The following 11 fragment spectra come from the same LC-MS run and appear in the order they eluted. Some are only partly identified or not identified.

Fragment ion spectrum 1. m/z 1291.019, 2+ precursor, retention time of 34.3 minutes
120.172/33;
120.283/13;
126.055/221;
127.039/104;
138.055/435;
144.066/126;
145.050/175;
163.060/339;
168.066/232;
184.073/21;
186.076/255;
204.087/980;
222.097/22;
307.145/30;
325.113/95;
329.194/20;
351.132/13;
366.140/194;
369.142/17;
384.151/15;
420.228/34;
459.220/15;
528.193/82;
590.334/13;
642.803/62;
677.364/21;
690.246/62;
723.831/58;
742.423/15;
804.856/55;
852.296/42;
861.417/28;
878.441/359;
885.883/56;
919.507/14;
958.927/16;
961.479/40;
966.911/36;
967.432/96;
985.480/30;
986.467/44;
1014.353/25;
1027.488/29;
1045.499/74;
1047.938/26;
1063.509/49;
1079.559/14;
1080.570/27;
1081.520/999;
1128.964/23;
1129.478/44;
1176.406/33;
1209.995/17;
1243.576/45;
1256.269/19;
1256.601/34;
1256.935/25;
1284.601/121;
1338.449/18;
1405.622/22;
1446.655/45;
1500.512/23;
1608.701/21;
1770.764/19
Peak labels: y2 +C[+57.0215]K 307.145; y3 +I 420.228; y5 +GI 590.334; y6 +S 677.364; b5 459.220; b2-H2O 184.073; oxonium HexNAc fragment 138.055; oxonium HexNAc fragment 144.066; oxonium HexNAc-2H2O 168.066; oxonium HexNAc-H2O 186.076; oxonium HexNAc 204.087; oxonium HexHexNAc 366.140; oxonium Hex2HexNAc 528.193; Y2++ 642.803; Y3++ 723.831; Y4++ 804.856; Y0 878.441; Y5++ 885.883; Y1 1081.520; Y2 1284.601; Y3 1446.655; Y4 1608.701; Y5 1770.764
Best hit: N[+1702.5813]SSGIIC[+57.0215]K
Conf.: probable, 90%
Competing matches: n/a
Modifications: an N-glycan of composition HexNAc2Hex8 on N1 and carbamidomethylation on C7; Intensity explained: 67%; Backbone bonds with an ion: 4 of 7; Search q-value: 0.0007; Taxon: Bombyx mori

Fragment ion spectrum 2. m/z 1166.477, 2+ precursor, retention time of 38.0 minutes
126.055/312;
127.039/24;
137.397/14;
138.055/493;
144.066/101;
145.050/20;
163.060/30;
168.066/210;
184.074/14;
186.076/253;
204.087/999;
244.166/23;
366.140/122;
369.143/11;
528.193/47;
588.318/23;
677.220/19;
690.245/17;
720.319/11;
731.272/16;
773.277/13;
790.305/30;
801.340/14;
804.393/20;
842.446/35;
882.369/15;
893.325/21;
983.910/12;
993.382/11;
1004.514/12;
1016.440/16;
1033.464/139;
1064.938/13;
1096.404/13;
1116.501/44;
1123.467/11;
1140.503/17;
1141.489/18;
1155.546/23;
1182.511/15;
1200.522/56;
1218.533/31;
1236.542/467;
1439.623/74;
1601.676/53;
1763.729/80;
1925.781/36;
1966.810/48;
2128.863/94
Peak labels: y2 +PK 244.166; y5 +AC[+57.0215]I 588.318; y7 +TD 804.393; b6 677.220; b7 +I 790.305; b7-NH3 773.277; oxonium HexNAc fragment 138.055; oxonium HexNAc fragment 144.066; oxonium HexNAc-2H2O 168.066; oxonium HexNAc-H2O 186.076; oxonium HexNAc 204.087; oxonium HexHexNAc 366.140; oxonium Hex2HexNAc 528.193; Y2++ 720.319; Y3++ 801.340; Y4++ 882.369; Y0 1033.464; Y1 1236.542; Y2 1439.623; Y3 1601.676; Y4 1763.729; Y5 1925.781
Best hit: N[+1298.4760]DTDAC[+57.0215]IPK
Conf.: probable, 90%
Competing matches: n/a
Modifications: an N-glycan of composition HexNAc4Hex3 on N1 and carbamidomethylation on C6; Intensity explained: 77%; Backbone bonds with an ion: 4 of 8; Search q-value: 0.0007; Taxon: Bombyx mori

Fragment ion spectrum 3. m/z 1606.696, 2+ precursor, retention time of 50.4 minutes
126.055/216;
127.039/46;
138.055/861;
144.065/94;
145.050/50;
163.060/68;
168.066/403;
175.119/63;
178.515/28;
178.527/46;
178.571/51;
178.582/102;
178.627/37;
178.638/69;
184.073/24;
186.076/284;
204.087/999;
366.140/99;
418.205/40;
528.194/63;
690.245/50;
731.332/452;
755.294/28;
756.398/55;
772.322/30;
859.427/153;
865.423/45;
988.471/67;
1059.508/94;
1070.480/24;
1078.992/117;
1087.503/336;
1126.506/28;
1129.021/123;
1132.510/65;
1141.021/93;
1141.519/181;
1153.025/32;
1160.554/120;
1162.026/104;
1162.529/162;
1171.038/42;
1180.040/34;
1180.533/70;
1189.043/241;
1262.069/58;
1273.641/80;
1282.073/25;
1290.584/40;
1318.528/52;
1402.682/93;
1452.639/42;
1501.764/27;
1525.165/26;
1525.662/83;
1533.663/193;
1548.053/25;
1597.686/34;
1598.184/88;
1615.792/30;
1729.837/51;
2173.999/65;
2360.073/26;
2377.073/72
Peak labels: y1 +R 175.119; y3 +NE 418.205; y6 +PSE 731.332; y7 +K 859.427; y8 +E 988.471; y9 +A 1059.508; y10 +T 1160.554; y11 +L 1273.641; y12 +E 1402.682; y13 +V 1501.764; y14 +N 1615.792; y15 +N 1729.837; y15++ 865.423; b7 772.322; b7-NH3 755.294; oxonium HexNAc fragment 138.055; oxonium HexNAc fragment 144.065; oxonium HexNAc-2H2O 168.066; oxonium HexNAc-H2O 186.076; oxonium HexNAc 204.087; oxonium HexHexNAc 366.140; oxonium Hex2HexNAc 528.194; Y0++ 1087.503; Y1++ 1189.043; Y1+Fuc++ 1262.069; Y2++ 1290.584; Y4++ 1452.639; Y5++ 1533.663; Y0 2173.999; Y1 2377.073
Best hit: NNTDNNVELTAEKPSENER, glycosylated (about 1038 Da of glycan, composition uncertain)
Conf.: probable, 90%
Competing matches: n/a

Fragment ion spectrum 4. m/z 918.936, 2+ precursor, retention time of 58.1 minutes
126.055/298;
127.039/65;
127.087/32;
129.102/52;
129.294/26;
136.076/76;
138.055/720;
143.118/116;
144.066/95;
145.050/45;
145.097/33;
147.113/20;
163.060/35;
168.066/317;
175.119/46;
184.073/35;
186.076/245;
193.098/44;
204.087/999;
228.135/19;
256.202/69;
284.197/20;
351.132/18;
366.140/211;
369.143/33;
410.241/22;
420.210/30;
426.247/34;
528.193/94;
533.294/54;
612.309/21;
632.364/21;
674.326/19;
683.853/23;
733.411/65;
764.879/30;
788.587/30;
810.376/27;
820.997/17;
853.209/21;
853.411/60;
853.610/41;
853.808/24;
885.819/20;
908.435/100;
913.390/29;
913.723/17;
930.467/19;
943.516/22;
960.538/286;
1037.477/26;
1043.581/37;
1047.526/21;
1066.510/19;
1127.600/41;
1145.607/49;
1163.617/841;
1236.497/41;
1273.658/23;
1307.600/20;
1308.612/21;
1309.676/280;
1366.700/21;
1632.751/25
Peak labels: y1 +K 147.113; y4 +EGS 420.210; y5 +I 533.294; y6 +V 632.364; y7 +T 733.411; b2 +NI 228.135; y1-H2O 129.102; b4-H2O 410.241; oxonium HexNAc fragment 138.055; oxonium HexNAc fragment 144.066; oxonium HexNAc-2H2O 168.066; oxonium HexNAc-H2O 186.076; oxonium HexNAc 204.087; oxonium HexHexNAc 366.140; oxonium Hex2HexNAc 528.193; Y2++ 683.853; Y3++ 764.879; Y0 960.538; Y1 1163.617; Y1+Fuc 1309.676; Y2 1366.700
Best hit: N[+876.3223]ITVIEGSK
Conf.: probable, 90%
Competing matches: n/a
Modifications: an N-glycan of composition HexNAc2Hex2Fuc1 on N1; Intensity explained: 71%; Backbone bonds with an ion: 5 of 8; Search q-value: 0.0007; Taxon: Bombyx mori

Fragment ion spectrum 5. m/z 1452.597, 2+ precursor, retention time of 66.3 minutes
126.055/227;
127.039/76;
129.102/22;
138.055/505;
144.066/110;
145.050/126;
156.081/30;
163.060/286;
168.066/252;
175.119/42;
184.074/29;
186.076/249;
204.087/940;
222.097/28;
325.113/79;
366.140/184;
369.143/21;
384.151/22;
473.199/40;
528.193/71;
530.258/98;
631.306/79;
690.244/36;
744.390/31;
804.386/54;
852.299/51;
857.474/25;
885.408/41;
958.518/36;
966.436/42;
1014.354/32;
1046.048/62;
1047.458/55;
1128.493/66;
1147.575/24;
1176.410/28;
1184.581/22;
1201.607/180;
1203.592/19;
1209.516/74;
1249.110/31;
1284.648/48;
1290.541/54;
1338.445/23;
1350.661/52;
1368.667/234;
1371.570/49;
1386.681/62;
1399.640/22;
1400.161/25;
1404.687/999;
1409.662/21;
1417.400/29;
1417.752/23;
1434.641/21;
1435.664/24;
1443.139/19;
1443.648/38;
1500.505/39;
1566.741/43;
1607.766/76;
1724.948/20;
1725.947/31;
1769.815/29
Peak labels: y1 +R 175.119; y4 +PEE 530.258; y5 +T 631.306; y6 +L 744.390; y7 +L 857.474; y8 +T 958.518; oxonium HexNAc fragment 138.055; oxonium HexNAc fragment 144.066; oxonium HexNAc-2H2O 168.066; oxonium HexNAc-H2O 186.076; oxonium HexNAc 204.087; oxonium HexHexNAc 366.140; oxonium Hex2HexNAc 528.193; Y2++ 804.386; Y3++ 885.408; Y4++ 966.436; Y5++ 1047.458; Y0 1201.607; Y1 1404.687; Y2 1607.766; Y3 1769.815
Best hit: N[+1702.5813]ETLLTPEER
Conf.: probable, 90%
Competing matches: n/a
Modifications: an N-glycan of composition HexNAc2Hex8 on N1; Intensity explained: 64%; Backbone bonds with an ion: 6 of 9; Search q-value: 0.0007; Taxon: Bombyx mori

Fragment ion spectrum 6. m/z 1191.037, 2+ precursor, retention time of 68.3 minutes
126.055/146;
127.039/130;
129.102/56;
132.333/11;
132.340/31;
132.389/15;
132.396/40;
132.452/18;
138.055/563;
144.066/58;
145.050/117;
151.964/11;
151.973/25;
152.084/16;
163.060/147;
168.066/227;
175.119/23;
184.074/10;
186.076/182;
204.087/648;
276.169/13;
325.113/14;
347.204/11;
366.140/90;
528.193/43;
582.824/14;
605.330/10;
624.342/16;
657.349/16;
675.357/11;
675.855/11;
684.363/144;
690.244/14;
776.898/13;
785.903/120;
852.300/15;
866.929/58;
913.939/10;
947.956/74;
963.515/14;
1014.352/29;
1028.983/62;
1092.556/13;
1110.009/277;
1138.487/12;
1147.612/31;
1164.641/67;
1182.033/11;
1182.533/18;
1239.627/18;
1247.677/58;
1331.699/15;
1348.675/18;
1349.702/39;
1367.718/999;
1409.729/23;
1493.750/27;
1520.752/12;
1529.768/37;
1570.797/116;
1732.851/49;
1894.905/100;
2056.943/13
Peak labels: y1 +R 175.119; y3 +AT 347.204; b2 +KF 276.169; b5 +ESL 605.330; oxonium HexNAc fragment 138.055; oxonium HexNAc fragment 144.066; oxonium HexNAc-2H2O 168.066; oxonium HexNAc-H2O 186.076; oxonium HexNAc 204.087; oxonium HexHexNAc 366.140; oxonium Hex2HexNAc 528.193; Y0++ 582.824; Y1++ 684.363; Y2++ 785.903; Y3++ 866.929; Y4++ 947.956; Y5++ 1028.983; Y0 1164.641; Y1 1367.718; Y2 1570.797; Y3 1732.851; Y4 1894.905; Y5 2056.943
Best hit: KFESLVN[+1216.4229]ATR
Conf.: probable, 90%
Competing matches: n/a
Modifications: an N-glycan of composition HexNAc2Hex5 on N7; Intensity explained: 70%; Backbone bonds with an ion: 4 of 9; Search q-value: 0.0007; Taxon: Bombyx mori

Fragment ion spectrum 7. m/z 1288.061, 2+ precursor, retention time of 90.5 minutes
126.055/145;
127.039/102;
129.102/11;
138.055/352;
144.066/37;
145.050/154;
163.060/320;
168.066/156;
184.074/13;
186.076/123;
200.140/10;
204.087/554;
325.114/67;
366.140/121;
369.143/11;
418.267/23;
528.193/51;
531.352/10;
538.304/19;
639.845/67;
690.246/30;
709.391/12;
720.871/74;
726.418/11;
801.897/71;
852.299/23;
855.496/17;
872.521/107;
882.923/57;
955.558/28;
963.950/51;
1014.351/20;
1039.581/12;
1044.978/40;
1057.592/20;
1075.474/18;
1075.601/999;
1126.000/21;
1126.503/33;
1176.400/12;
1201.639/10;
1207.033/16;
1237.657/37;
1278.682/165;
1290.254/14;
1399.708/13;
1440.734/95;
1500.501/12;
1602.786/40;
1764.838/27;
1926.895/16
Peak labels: y4 418.267; y5 +I 531.352; b7 726.418; y1-H2O 129.102; b5-H2O 538.304; b7-NH3 709.391; a2 200.140; oxonium HexNAc fragment 138.055; oxonium HexNAc fragment 144.066; oxonium HexNAc-2H2O 168.066; oxonium HexNAc-H2O 186.076; oxonium HexNAc 204.087; oxonium HexHexNAc 366.140; oxonium Hex2HexNAc 528.193; Y2++ 639.845; Y3++ 720.871; Y4++ 801.897; Y0 872.521; Y5++ 882.923; Y1 1075.601; Y2 1278.682; Y3 1440.734; Y4 1602.786; Y5 1764.838
Best hit: NLN[+1702.5813]ITGLK
Conf.: probable, 90%
Competing matches: n/a
Modifications: an N-glycan of composition HexNAc2Hex8 on N3; Intensity explained: 72%; Backbone bonds with an ion: 3 of 7; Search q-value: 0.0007

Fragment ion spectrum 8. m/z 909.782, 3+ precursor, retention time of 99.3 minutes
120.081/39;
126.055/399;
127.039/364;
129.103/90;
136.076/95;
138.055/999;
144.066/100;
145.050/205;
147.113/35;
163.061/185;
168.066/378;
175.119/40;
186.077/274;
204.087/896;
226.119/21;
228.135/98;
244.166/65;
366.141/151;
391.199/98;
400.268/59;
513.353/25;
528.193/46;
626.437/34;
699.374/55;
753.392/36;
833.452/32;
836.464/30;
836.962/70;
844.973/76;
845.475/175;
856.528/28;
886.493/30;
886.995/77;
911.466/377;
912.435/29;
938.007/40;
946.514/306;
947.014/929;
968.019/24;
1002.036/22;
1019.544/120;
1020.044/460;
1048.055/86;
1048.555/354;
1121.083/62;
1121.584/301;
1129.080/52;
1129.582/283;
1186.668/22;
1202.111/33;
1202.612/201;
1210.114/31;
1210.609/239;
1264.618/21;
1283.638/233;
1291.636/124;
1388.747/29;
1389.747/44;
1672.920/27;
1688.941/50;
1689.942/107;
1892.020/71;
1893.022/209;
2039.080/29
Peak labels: y1 +K 147.113; y2 +P 244.166; y3 +R 400.268; y4 +L 513.353; y5 +L 626.437; y7 +TE 856.528; b2 +LN 228.135; b3 +Y 391.199; y1-H2O 129.103; oxonium HexNAc fragment 138.055; oxonium HexNAc fragment 144.066; oxonium HexNAc-2H2O 168.066; oxonium HexNAc-H2O 186.077; oxonium HexNAc 204.087; oxonium HexHexNAc 366.141; oxonium Hex2HexNAc 528.193; Y0++ 844.973; Y1++ 946.514; Y1+Fuc++ 1019.544; Y2++ 1048.055; Y2+Fuc++ 1121.083; Y3++ 1129.080; Y4++ 1210.114; Y0 1688.941; Y1 1892.020; Y immonium 136.076
Best hit: LNYISNQTELLRPK plus an N-glycan near 1038 Da; its composition is open
Conf.: probable, 90%
Competing matches: n/a

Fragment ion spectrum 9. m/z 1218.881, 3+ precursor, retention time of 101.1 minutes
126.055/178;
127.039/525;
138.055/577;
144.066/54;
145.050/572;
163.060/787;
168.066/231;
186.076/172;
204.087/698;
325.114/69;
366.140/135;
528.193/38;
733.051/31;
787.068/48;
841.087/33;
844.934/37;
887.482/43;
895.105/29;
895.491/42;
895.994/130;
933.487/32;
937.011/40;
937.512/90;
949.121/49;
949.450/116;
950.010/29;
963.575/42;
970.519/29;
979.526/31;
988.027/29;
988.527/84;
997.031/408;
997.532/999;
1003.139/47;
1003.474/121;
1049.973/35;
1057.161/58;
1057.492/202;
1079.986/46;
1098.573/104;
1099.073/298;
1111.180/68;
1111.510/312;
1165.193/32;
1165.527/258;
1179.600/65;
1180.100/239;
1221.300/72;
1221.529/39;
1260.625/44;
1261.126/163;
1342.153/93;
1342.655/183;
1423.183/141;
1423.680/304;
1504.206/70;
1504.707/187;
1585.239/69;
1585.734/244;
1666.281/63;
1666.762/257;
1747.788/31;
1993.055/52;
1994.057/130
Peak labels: no assignments
Best hit: none found

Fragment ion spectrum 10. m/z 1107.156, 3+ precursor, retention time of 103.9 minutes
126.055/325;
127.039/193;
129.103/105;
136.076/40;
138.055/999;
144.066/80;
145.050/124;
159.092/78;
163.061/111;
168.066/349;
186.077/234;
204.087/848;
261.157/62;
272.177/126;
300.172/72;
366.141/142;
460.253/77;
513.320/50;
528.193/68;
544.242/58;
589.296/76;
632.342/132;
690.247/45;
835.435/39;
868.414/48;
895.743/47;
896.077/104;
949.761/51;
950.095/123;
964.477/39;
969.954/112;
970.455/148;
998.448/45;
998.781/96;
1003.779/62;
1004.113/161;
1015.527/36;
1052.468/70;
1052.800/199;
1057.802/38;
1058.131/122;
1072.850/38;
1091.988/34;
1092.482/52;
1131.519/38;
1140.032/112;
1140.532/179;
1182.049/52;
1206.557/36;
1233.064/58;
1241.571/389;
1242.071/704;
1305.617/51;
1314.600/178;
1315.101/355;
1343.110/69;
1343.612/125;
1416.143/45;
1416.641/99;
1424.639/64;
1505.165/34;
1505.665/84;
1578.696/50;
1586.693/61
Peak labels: y2 +NK 261.157; y4 +AQ 460.253; y5 +E 589.296; y7 +FV 835.435; y8 +E 964.477; y15++ 868.414; b2 +WL 300.172; b4 +ED 544.242; y1-H2O 129.103; a2 272.177; oxonium HexNAc fragment 138.055; oxonium HexNAc fragment 144.066; oxonium HexNAc-2H2O 168.066; oxonium HexNAc-H2O 186.077; oxonium HexNAc 204.087; oxonium HexHexNAc 366.141; oxonium Hex2HexNAc 528.193; Y2+++ 895.743; Y3+++ 949.761; Y4+++ 1003.779; Y5+++ 1057.802; Y0++ 1140.032; Y1++ 1241.571; Y1+Fuc++ 1314.600; Y2++ 1343.110; Y2+Fuc++ 1416.143; Y4++ 1505.165; W immonium 159.092; Y2+++ M+1 896.077; Y3+++ M+1 950.095; Y4+++ M+1 1004.113; Y5+++ M+1 1058.131; Y0++ M+1 1140.532; Y1++ M+1 1242.071; Y1+Fuc++ M+1 1315.101; Y2++ M+1 1343.612; Y2+Fuc++ M+1 1416.641; Y4++ M+1 1505.665
Best hit: WLEDPDSNETKEFVEAQNK carrying about 1038 Da of N-glycan of unsettled composition, taking the precursor as the M+2 isotope peak
Conf.: probable, 90%
Competing matches: n/a

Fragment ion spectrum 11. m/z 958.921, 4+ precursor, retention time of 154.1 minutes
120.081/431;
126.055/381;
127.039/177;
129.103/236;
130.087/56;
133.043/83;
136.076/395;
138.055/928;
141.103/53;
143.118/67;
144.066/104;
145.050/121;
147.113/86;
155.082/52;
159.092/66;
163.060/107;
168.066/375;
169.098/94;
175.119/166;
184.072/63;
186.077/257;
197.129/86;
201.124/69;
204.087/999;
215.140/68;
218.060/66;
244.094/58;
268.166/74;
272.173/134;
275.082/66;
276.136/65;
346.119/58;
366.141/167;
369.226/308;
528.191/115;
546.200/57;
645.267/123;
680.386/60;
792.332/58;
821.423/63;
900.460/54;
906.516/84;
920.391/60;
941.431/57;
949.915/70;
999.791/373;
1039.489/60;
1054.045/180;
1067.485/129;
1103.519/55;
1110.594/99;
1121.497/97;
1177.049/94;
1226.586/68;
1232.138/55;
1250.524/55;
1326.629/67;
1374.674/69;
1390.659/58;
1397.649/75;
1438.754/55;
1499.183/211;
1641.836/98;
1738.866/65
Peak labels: y1 +R 175.119; y2 +P 272.173; y6 680.386; y13 1438.754; b2 +GC[+57.0215] 218.060; b3 +G 275.082; b4 +A 346.119; b6 +AE 546.200; b7 +V 645.267; b8 +F 792.332; b9 +Q 920.391; oxonium HexNAc fragment 138.055; oxonium HexNAc fragment 144.066; oxonium HexNAc-2H2O 168.066; oxonium HexNAc-H2O 186.077; oxonium HexNAc 204.087; oxonium HexHexNAc 366.141; oxonium Hex2HexNAc 528.191; Y1+++ 999.791; Y2+++ 1067.485; Y3+++ 1121.497; Y0++ 1397.649; Y1++ 1499.183; internal PA-CO 141.103; internal PA 169.098; internal LT-H2O 197.129; internal LT 215.140; internal NE 244.094; internal PAV 268.166; internal FQ 276.136; F immonium 120.081; C(cam) immonium 133.043
Best hit: GC[+57.0215]GAAEVFQFEC[+57.0215]PAVN[+1038.3751]ETFGLTHPR
Conf.: probable, 90%
Competing matches: n/a
Modifications: carbamidomethylation on C2, carbamidomethylation on C12 and an N-glycan of composition HexNAc2Hex3Fuc1 on N16; Intensity explained: 62%; Backbone bonds with an ion: 11 of 24; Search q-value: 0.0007; Taxon: Bombyx mori

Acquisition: The origin of the sample is Bombyx mori. The study characterises the N-glycome and N-glycoproteome of the silkworm Bombyx mori larvae and pupae, including virus-susceptible and virus-resistant strains, and finds glucuronylated and phosphorylcholine-modified glycans. The deposited run is a HILIC-enriched tryptic glycopeptide sample used to identify which proteins carry these glycans. Silkworm proteins, HILIC-enriched and trypsin-digested in solution (or gel bands in-gel digested), run on an Ultimate 3000 nano-HPLC with PepMap precolumn and a Q Exactive HF by LC-MS/MS. Conditions of this sample: extract: HILIC glycopeptide enrichment, trypsin in-solution digest. Proteolysis: trypsin. Data were collected with HCD fragmentation on Q Exactive HF.